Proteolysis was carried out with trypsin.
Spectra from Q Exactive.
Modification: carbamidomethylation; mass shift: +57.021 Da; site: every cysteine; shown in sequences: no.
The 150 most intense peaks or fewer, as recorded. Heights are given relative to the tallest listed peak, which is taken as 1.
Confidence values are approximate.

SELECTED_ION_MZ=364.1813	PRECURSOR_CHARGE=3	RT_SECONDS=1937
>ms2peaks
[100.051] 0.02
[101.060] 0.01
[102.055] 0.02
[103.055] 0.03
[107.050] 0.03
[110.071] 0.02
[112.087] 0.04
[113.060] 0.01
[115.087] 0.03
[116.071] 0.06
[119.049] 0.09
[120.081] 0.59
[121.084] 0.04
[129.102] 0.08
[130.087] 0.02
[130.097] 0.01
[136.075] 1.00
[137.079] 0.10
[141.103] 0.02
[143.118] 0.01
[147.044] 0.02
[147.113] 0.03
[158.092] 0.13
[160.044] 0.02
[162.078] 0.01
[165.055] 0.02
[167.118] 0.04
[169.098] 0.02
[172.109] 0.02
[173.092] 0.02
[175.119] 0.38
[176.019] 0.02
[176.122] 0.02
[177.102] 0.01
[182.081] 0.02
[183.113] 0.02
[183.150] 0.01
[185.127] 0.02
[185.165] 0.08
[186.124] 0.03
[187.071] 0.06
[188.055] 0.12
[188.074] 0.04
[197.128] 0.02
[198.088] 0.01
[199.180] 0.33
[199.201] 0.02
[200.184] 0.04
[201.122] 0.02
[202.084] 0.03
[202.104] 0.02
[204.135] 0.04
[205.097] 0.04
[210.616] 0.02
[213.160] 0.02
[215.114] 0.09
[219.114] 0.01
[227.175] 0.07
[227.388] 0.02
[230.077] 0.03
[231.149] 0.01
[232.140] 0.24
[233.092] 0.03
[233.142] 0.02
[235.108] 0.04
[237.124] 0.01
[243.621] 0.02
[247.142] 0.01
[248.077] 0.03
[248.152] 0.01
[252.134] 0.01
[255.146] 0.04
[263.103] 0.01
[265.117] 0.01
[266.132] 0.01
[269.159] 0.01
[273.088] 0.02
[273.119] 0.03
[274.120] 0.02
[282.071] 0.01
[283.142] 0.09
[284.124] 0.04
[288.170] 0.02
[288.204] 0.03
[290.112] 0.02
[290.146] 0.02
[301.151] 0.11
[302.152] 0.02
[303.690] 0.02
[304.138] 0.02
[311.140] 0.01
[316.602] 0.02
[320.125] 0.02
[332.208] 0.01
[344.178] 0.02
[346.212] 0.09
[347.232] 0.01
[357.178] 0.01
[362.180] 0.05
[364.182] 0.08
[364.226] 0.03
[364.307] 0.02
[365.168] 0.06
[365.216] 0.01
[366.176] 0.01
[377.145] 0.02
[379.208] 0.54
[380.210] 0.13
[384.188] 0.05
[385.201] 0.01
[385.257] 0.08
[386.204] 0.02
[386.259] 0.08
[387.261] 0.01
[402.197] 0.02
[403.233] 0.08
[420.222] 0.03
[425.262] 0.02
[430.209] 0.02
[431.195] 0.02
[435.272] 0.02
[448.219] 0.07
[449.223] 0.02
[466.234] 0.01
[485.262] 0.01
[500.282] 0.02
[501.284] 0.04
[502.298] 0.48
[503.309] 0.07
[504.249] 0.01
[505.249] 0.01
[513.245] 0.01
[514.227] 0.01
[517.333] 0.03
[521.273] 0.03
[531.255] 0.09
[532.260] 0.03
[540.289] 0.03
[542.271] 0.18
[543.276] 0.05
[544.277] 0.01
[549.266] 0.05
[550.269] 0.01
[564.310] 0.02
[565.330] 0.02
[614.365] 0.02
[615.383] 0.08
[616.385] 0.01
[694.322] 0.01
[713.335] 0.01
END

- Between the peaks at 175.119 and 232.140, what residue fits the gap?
  Spacing 57.021 -> glycine (G), residue mass 57.021.

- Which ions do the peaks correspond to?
  175.119 [y1] | 232.140 [y2] | 379.208 [y3] | 542.271 [y4] | 186.124 [b2] | 301.151 [b3] | 448.219 [b4] | 549.266 [b5] | 158.092 [y1-NH3] | 215.114 [y2-NH3] | 362.180 [y3-NH3] | 169.098 [b2-NH3] | 283.142 [b3-H2O] | 284.124 [b3-NH3] | 431.195 [b4-NH3] | 531.255 [b5-H2O] | 266.132 [b5-H2O 2+] | 694.322 [b6-H2O] | 420.222 [a4] | 521.273 [a5] | 364.182 [precursor 3+] | 177.102 [int FG-CO] | 205.097 [int FG] | 235.108 [int N[Deamidated]F-CO] | 237.124 [int TY-CO] | 263.103 [int N[Deamidated]F] | 265.117 [int TY] | 311.140 [int YF] | 320.125 [int GN[Deamidated]F] | 112.087 [imm. R-NH3] | 120.081 [imm. F] | 136.075 [imm. Y] | 121.084 [imm. F 13C] | 137.079 [imm. Y 13C] | 176.122 [y1 13C] | 233.142 [y2 13C] | 302.152 [b3 13C] | 380.210 [y3 13C] | 449.223 [b4 13C] | 532.260 [b5-H2O 13C] | 543.276 [y4 13C] | 544.277 [y4 13C2] | 550.269 [b5 13C]

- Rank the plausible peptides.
  KGN[Deamidated]FTYFGR, very high, 99%

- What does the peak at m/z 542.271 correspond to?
  The signal at m/z 542.271 is annotated y4: the last 4 residues (YFGR), charge 1+.

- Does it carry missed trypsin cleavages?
  n = 1; after K1.